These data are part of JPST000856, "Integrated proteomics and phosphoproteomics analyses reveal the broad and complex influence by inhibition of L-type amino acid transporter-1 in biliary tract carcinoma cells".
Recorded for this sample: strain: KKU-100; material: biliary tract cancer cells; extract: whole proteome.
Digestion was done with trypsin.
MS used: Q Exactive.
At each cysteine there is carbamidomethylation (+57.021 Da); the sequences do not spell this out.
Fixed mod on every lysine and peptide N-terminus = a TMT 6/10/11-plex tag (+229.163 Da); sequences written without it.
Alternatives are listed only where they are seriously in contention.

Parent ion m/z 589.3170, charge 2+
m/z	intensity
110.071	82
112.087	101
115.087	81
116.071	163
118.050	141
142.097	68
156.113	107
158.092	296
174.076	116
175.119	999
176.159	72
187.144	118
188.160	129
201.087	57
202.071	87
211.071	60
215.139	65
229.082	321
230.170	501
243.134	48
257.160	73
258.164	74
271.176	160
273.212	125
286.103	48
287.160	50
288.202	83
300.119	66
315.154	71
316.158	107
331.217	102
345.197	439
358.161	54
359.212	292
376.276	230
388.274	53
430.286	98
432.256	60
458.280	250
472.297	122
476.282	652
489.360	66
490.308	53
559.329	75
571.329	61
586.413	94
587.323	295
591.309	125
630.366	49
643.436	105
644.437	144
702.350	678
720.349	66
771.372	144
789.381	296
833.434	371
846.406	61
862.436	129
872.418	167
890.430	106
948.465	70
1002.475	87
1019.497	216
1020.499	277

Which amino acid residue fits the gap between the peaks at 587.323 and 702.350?
The spacing of 115.027 matches aspartate (D), whose residue mass is 115.027.

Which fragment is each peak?
175.119 is y1 +R, 288.202 is y2 +L, 476.282 is y4 +ST, 591.309 is y5 +D, 720.349 is y6 +E, 833.434 is y7 +L, 345.197 is b1 +D, 458.280 is b2 +L, 587.323 is b3 +E, 702.350 is b4 +D, 789.381 is b5 +S, 890.430 is b6 +T, 158.092 is y1-NH3, 271.176 is y2-NH3, 771.372 is b5-H2O, 872.418 is b6-H2O, 430.286 is a2, 559.329 is a3, 862.436 is a6, 187.144 is int TL-CO, 215.139 is int TL, 243.134 is int LE, 358.161 is int LED, 112.087 is imm(R-NH3), 230.170 is tag ion

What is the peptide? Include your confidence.
DLEDSTLR
Probability: 99%

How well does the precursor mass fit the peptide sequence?
That is an error of +0.4 ppm, since the calculated m/z is 589.3167.